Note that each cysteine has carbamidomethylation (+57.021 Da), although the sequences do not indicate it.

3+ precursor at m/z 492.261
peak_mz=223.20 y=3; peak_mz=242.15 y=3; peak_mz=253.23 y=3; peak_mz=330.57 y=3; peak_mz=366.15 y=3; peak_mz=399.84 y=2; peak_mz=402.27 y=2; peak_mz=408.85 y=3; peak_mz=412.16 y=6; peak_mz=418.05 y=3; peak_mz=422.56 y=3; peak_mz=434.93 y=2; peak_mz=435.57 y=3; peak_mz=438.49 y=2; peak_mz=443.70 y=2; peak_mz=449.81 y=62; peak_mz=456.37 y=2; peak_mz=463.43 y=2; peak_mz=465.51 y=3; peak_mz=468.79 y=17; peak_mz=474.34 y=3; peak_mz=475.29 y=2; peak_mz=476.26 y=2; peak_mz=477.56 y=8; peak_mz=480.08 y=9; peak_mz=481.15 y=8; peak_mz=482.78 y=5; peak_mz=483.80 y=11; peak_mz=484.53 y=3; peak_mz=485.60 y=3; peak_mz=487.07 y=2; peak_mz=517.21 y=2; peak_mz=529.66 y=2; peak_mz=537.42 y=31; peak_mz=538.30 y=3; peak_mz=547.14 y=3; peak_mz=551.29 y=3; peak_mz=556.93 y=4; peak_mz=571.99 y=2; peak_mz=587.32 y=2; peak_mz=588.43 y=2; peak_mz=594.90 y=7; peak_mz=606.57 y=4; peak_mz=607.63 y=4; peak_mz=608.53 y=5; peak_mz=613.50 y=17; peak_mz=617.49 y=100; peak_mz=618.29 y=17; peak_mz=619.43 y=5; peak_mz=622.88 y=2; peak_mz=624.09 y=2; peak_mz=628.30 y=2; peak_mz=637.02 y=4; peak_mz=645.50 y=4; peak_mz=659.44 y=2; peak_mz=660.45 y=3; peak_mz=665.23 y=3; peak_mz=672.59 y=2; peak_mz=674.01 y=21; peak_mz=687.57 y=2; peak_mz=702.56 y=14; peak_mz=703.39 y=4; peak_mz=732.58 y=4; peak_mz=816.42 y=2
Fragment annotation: 659.44 [y6], 480.08 [y9++ +DAI], 537.42 [y10++ +D], 617.49 [y11++ +C], 674.01 [y12++ +L], 449.81 [y12+++], 702.56 [y13++ +G], 468.79 [y13+++], 242.15 [b3 +AGL], 402.27 [b4 +C], 517.21 [b5 +D]
Top candidate: AGLCDDAIATALKR
Conf.: secure
Mods: only the fixed ones | Chemical formula: C61H107N19O21S | Monoisotopic mass: 1473.7610 Da | Share of listed intensity explained: 57% | Neutral mass: 1473.761 Da | Stretches of unproven order: D6-I8, A9-R14

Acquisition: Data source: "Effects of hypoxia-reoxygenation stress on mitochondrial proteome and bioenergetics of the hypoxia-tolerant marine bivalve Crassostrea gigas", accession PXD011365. The origin of the sample is Magallana gigas. Sample details: material: gill mitochondria; extract: phosphoprotein-enriched mitochondrial proteins. Proteins were subjected to digestion with trypsin. The fragment scans are low resolution (about ±0.5 m/z).